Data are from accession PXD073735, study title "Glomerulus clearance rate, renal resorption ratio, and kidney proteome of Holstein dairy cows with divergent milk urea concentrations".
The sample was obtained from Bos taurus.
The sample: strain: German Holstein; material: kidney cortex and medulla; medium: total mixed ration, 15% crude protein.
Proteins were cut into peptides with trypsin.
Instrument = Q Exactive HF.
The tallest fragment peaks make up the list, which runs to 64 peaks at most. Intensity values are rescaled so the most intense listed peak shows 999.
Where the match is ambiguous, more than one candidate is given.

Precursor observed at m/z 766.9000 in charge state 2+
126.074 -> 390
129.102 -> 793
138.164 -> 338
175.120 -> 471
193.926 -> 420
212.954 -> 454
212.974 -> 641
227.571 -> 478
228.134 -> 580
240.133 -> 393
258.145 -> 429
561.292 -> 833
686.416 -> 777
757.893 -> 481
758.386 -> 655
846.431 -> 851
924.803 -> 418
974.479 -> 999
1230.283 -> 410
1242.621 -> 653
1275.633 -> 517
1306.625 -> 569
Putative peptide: KETTVQGLDGLSER [probable, 90%]
PTMs: none; Theoretical neutral mass: 1531.7842 Da; Intensity explained: 49%; Bonds covered: 5 of 13; Protein's organism: Bos taurus; Observed mass: 1531.785 Da
Fragment annotation: 175.120 -> y1+; 228.134 -> int(VQ); 240.133 -> b2-H2O+; 258.145 -> b2+; 561.292 -> y5+; 757.893 -> precursor-H2O++; 758.386 -> precursor-NH3++; 846.431 -> y8+; 974.479 -> y9+; 1275.633 -> y12+